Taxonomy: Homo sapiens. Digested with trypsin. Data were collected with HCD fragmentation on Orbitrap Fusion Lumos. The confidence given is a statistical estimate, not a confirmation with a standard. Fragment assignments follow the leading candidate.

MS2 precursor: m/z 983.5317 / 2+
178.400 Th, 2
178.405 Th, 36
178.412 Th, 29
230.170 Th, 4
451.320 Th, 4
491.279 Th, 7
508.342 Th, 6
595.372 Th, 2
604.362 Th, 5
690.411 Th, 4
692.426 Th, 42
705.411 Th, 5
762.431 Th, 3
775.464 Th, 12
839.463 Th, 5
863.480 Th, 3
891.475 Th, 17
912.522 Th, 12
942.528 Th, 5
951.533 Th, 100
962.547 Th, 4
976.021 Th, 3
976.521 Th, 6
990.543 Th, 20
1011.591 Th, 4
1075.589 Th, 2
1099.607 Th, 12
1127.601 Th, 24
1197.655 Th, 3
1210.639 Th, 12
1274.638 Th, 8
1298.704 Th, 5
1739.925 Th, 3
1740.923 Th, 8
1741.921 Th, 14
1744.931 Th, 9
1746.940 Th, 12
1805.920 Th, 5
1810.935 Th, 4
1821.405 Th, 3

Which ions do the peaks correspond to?
451.32: y_1
508.34: y_2
595.37: y_3
692.43: y_4
839.46: y_5
976.52: y_6
1075.59: y_7
491.28: b_2
604.36: b_3
705.41: b_4
762.43: b_5
891.48: b_6
990.54: b_7
1127.60: b_8
1274.64: b_9
775.46: y_5-CH4SO
912.52: y_6-CH4SO
1011.59: y_7-CH4SO
1197.66: y_9-CH4SO
1298.70: y_10-CH4SO
1210.64: b_9-CH4SO
863.48: a_6
962.55: a_7
1099.61: a_8
951.53: prec-CH4SO²⁺

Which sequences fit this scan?
  [TMTpro]-GEITGEVHM[Oxidation]PSGK[TMTpro], probability 99%

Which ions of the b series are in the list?
b2, b3, b4, b5, b6, b7, b8 and b9.

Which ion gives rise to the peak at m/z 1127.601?
That peak, m/z 1127.601, is b_8: the first 8 residues (GEITGEVH), charge 1+.

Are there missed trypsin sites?
Zero missed sites.